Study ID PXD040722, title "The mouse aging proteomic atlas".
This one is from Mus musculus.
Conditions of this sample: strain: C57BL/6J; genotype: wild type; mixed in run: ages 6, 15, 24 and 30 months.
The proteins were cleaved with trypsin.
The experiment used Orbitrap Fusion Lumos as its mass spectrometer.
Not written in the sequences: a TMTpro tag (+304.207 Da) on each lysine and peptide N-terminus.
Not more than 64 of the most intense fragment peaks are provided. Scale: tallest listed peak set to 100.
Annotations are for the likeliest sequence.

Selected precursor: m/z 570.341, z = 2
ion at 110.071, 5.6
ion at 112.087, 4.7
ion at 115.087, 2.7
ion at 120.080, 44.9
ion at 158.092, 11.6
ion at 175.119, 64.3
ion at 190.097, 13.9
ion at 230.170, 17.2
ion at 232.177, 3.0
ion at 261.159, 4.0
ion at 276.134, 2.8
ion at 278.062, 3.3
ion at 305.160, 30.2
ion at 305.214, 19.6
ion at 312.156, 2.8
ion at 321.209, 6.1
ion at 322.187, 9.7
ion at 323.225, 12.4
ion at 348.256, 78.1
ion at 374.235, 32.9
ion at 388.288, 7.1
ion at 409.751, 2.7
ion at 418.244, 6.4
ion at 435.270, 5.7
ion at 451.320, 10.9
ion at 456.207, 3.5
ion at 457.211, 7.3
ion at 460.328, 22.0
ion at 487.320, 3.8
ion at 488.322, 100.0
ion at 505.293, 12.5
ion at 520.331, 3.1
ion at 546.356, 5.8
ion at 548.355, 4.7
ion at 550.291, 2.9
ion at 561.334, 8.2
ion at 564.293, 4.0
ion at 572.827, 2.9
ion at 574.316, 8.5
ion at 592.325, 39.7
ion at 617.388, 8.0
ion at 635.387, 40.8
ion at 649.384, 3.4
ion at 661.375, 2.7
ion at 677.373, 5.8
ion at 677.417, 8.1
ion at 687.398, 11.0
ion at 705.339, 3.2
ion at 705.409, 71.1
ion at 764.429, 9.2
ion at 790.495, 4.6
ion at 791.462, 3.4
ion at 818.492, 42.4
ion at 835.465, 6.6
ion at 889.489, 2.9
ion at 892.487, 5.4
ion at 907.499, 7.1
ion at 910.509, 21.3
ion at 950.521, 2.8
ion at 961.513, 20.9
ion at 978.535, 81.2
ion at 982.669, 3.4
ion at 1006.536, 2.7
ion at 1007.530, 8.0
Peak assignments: [(175.119, "y1 +R"), (322.187, "y2 +F"), (435.270, "y3 +I"), (548.355, "y4 +L"), (635.387, "y5 +S"), (764.429, "y6 +E"), (505.293, "b2 +AE"), (592.325, "b3 +S"), (705.409, "b4 +L"), (818.492, "b5 +I"), (158.092, "y1-17"), (305.160, "y2-17"), (418.244, "y3-17"), (574.316, "b3-18"), (687.398, "b4-18"), (348.256, "a1"), (677.417, "a4"), (790.495, "a5"), (561.334, "precursor-18^2+"), (261.159, "internal IF"), (112.087, "imm R-17"), (120.080, "imm F"), (305.214, "intact tag")]
Assignment: AESLIFR, 99%
Calculated monoisotopic mass: 1138.6671 Da
Cleavages seen: 6 of 6